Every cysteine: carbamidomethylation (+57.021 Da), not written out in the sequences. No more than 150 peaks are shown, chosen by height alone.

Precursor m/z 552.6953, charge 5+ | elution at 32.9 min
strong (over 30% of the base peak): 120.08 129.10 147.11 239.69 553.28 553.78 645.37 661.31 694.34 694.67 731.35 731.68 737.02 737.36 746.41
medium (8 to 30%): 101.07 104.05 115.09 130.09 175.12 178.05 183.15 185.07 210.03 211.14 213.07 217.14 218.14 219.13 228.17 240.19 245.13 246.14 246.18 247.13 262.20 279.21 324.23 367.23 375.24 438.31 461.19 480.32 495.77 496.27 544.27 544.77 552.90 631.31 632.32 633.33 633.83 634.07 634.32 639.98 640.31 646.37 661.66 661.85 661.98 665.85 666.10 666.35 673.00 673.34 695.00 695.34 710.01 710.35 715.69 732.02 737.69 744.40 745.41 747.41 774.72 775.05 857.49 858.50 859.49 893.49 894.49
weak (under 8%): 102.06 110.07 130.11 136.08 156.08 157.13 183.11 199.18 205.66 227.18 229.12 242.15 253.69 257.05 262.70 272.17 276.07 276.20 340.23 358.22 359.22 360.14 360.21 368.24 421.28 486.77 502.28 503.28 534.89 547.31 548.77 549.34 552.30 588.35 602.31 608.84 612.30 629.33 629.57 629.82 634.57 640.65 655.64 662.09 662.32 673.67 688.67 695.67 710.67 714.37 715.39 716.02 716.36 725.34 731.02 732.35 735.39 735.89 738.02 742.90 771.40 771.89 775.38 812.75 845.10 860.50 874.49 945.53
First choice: VKPLLQVSRQEEEMM(+15.99)AKEEELVK
Match probability: 55%
Alternative assignments: VKPLLQVSRQEEEM(+15.99)MAKEEELVK - 35%
Protein match: Myosin-9 (MYH9, P35579) | Position in protein: 834-856
Peak labels (top candidate): 101.07 imm(Q), 102.06 imm(E), 104.05 imm(M), 129.10 y1-H2O, 130.09 y1-NH3, 130.11 y1-H2O isotope, 147.11 y1, 211.14 b2-NH3, 228.17 b2, 246.18 y2, 276.20 b5++, 340.23 b6++, 421.28 b4-NH3, 438.31 b4, 612.30 y10++, 629.33 b16+++, 661.31 y16+++, 694.34 y17+++, 694.67 y17+++ isotope, 695.00 y17+++ 2nd isotope, 695.34 y17+++ 3rd isotope, 737.02 y18+++, 737.36 y18+++ isotope, 737.69 y18+++ 2nd isotope, 774.72 y19+++, 775.05 y19+++ isotope, 775.38 y19+++ 2nd isotope, 874.49 y7, 945.53 y8

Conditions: The analysed material came from Homo sapiens. Recorded for this sample: strain: HUVEC; material: endothelial cell lysate immunoprecipitate; treatment: VEGF; time: 60 min; method: nanoLC-MS/MS Q Exactive, label-free DDA. The enzyme used for digestion was trypsin. Fragmentation used: HCD.